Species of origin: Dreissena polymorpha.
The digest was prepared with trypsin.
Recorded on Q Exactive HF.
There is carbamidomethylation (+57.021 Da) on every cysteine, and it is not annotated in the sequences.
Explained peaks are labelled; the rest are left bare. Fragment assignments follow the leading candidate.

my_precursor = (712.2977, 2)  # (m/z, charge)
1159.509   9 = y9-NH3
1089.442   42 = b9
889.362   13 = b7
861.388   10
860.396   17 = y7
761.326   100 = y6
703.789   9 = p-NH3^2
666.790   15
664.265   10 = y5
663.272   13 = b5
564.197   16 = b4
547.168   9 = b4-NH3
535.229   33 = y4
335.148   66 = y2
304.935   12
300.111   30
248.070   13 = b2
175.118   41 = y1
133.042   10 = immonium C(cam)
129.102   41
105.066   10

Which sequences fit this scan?
SCCRVPEAECR
Chance of being right: 99%
Other contenders: none

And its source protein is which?
Tetraspanin (DPMN_190152, A0A9D4DVE7), residues 184 to 194.